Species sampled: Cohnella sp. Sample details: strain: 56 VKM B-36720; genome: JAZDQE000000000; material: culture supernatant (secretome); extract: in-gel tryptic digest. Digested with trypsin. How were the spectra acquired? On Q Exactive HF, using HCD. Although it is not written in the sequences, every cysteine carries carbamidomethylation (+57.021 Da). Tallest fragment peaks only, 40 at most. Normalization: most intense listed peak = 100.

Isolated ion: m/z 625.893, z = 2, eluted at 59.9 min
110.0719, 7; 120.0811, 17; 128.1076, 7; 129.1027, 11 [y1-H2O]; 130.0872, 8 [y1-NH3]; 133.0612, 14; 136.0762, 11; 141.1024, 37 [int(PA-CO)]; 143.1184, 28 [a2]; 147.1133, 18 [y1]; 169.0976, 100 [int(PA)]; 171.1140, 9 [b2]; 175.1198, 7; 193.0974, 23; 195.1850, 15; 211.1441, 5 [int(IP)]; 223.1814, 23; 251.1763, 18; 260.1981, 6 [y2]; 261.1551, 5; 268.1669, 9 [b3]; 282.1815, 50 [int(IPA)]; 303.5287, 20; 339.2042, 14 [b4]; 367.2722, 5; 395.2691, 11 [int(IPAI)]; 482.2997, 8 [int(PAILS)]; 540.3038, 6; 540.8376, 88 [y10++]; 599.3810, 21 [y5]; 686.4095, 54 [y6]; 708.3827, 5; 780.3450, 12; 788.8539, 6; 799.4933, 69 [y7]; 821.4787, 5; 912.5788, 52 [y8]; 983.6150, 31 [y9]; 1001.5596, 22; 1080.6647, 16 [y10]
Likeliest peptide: GIPAILSPELLK
Estimated confidence: confident
Modifications: none
Formula: C59H103N13O16
Monoisotopic mass: 1249.7646 Da
Explained intensity: 74%
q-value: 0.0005
Precursor neutral mass: 1249.771 Da